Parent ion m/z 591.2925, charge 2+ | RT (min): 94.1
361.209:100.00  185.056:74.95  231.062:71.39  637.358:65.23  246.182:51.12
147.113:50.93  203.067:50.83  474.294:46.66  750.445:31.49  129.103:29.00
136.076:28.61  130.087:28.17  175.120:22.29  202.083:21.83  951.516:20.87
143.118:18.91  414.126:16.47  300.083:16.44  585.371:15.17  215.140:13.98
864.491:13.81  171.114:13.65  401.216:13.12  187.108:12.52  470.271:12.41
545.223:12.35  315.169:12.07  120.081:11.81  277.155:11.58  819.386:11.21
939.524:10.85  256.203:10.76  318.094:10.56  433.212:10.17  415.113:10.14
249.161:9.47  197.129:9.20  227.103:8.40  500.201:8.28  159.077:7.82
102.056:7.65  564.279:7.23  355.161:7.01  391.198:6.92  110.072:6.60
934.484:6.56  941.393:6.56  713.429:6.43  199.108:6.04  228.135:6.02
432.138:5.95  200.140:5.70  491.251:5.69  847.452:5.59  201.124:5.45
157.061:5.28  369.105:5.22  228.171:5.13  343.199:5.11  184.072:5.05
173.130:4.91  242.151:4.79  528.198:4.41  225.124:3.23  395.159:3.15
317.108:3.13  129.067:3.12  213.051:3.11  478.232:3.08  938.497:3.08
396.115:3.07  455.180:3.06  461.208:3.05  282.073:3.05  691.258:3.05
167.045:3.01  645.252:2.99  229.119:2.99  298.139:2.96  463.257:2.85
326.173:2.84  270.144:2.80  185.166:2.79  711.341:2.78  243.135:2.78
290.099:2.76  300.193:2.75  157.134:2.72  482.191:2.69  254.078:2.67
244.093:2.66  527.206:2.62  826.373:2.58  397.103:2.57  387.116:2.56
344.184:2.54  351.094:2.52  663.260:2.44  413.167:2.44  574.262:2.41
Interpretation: DDSNLYIN[Deamidated]VK [almost certain]
PTMs: deamidation on N8 | Mass error: +7.8 ppm | Matched intensity: 65% | Cleavages seen: 8 of 9 | Measured neutral mass: 1180.570 Da
Fragment assignments: 129.103 y(1)-18, 130.087 y(1)-17, 136.076 Y immonium, 147.113 y(1), 184.072 int SN-18, 200.140 int NL-28, 201.124 int IN[Deamidated]-28, 202.083 int SN, 203.067 a(2), 213.051 b(2)-18, 228.135 int NL, 228.171 y(2)-18, 229.119 int IN[Deamidated], 231.062 b(2), 246.182 y(2), 249.161 int LY-28, 277.155 int LY, 290.099 a(3), 300.083 b(3)-18, 315.169 int SNL, 317.108 int DSN, 318.094 b(3), 343.199 y(3)-18, 344.184 y(3)-17, 361.209 y(3), 391.198 int NLY, 414.126 b(4)-18, 415.113 b(4)-17, 432.138 b(4), 474.294 y(4), 478.232 int SNLY, 491.251 int YIN[Deamidated]V, 528.198 b(5)-17, 545.223 b(5), 637.358 y(5), 691.258 b(6)-17, 750.445 y(6), 847.452 y(7)-17, 864.491 y(7), 934.484 y(8)-17, 951.516 y(8)

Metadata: The sample was obtained from Homo sapiens. Sample conditions: method: Q Exactive, LC-MS/MS. Enzyme: trypsin. Fragmentation used: HCD.